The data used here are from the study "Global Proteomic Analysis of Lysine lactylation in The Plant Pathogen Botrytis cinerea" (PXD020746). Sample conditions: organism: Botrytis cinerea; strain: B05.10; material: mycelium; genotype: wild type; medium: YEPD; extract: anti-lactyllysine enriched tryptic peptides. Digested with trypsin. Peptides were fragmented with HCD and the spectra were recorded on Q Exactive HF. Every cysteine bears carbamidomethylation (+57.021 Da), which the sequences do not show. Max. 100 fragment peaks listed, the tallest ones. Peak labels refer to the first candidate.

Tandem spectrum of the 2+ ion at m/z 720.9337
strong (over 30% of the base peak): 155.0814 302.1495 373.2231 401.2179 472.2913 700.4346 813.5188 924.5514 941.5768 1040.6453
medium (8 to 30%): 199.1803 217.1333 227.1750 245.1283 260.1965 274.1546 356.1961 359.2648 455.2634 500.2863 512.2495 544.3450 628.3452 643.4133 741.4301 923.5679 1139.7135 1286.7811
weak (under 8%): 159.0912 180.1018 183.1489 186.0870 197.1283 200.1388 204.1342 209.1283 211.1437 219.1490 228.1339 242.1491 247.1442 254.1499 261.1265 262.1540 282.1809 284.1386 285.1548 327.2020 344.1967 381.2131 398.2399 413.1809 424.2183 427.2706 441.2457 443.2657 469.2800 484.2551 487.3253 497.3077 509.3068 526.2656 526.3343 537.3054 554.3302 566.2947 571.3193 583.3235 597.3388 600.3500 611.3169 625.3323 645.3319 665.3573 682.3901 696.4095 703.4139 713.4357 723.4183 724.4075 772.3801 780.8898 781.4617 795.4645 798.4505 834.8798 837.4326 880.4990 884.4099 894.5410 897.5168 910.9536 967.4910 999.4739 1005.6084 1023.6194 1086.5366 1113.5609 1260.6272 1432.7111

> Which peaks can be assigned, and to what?
b2 = 155.0814, internal GQ = 186.0870, internal VQ-CO = 200.1388, internal PF-CO = 217.1333, internal FV-CO = 219.1490, internal VQ = 228.1339, internal QI = 242.1491, internal PF = 245.1283, internal FV = 247.1442, y2 = 260.1965, a3 = 274.1546, b3-H2O = 284.1386, internal VGQ = 285.1548, b3 = 302.1495, internal VVQ = 327.2020, internal PFV = 344.1967, y3 = 359.2648, a4 = 373.2231, internal VQIG = 398.2399, b4 = 401.2179, internal PFVV = 443.2657, a5 = 472.2913, y4 = 487.3253, b5 = 500.2863, y5 = 544.3450, internal PFVVQ = 571.3193, a6 = 600.3500, b6-NH3 = 611.3169, b6 = 628.3452, y6 = 643.4133, y7 = 700.4346, a7 = 713.4357, b7-H2O = 723.4183, b7-NH3 = 724.4075, b7 = 741.4301, b8 = 798.4505, y8 = 813.5188, b9-NH3 = 880.4990, b9 = 897.5168, y9-NH3 = 924.5514, y9 = 941.5768, y10-NH3 = 1023.6194, y10 = 1040.6453, y11 = 1139.7135, y12 = 1286.7811

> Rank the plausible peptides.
{"GPFVVQIGVGQVIK": "99%"}

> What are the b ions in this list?
b2, b3, b4, b5, b6, b7, b8 and b9.

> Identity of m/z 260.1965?
Peak at m/z 260.1965, assigned y2: the last 2 residues (IK), charge 1+.